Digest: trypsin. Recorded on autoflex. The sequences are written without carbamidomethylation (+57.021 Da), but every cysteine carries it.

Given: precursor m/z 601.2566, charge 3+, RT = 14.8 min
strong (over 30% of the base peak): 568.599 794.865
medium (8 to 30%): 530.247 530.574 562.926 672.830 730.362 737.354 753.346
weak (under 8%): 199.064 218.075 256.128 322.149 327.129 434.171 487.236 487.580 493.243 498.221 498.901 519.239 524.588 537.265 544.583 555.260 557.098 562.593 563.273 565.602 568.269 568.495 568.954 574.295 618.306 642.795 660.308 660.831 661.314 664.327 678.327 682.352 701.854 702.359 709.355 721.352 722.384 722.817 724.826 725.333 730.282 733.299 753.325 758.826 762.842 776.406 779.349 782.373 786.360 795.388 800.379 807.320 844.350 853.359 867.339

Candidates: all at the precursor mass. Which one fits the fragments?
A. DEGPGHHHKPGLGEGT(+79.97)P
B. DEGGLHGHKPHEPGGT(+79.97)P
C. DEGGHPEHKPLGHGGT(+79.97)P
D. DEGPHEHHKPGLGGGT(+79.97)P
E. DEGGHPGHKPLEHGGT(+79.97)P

Choice A, DEGPGHHHKPGLGEGT(+79.97)P.

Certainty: firm
Ions assigned: 256.128 (y3-H3PO4); 434.171 (b8^2+); 498.221 (b9^2+); 555.260 (y6-H3PO4); 568.599 (prec-H3PO4^3+); 660.308 (b13^2+); 701.854 (y14-H3PO4^2+); 702.359 (y14-H3PO4^2+ isotope); 709.355 (y8-H3PO4); 724.826 (b14^2+); 730.282 (b7); 730.362 (y15-H3PO4^2+); 753.346 (b15^2+); 779.349 (y15^2+); 794.865 (b16-H3PO4^2+); 807.320 (y8); 867.339 (b8)